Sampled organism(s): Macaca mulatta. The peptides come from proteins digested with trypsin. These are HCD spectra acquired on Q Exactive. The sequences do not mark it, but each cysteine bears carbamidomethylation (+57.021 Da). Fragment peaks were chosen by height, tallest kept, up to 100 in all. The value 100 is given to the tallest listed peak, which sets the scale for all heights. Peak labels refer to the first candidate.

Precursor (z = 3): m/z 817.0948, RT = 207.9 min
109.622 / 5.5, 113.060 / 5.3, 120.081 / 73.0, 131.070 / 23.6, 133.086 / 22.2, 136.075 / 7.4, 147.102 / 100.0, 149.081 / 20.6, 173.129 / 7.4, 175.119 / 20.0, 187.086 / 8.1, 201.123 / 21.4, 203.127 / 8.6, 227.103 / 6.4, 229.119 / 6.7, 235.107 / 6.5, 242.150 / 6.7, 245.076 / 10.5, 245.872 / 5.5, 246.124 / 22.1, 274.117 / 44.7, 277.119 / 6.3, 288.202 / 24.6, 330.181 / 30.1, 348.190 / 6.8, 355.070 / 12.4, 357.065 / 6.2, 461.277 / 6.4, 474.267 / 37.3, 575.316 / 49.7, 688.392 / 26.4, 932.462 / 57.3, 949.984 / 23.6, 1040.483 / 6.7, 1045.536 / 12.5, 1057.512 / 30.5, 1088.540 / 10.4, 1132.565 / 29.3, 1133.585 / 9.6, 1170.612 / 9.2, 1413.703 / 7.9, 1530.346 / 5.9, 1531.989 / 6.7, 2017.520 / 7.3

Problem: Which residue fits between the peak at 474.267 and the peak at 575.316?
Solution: The spacing comes out at 101.049. That corresponds to threonine (T), residue mass 101.048.

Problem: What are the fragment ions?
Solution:
y1 +R 175.119
y2 +I 288.202
y4 +GE 474.267
y5 +T 575.316
y6 +L 688.392
y8 +DE 932.462
y9 +I 1045.536
y10 +S 1132.565
b2 +FS 235.107
b3 +I 348.190
b4 +L 461.277
b10 1057.512
b11 +L 1170.612
y4-NH3^2 229.119
b3-H2O 330.181
int(SI-CO) 173.129
int(SI) 201.123
int(PE) 227.103
int(LQ) 242.150
int(DE) 245.076
immonium F 120.081

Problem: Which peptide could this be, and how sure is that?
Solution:
#1 FSILQQGGPELFSIDELTGEIR (high, 99%)

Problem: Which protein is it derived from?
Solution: Cadherin-15 (CDH15, F7HB21), residues 191 to 212.

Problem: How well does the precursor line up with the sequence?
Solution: Calc. m/z 817.0918, error +3.6 ppm.

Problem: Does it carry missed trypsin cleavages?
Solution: Zero.

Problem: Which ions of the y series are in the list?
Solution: y1, y2, y4, y5, y6, y8, y9 and y10.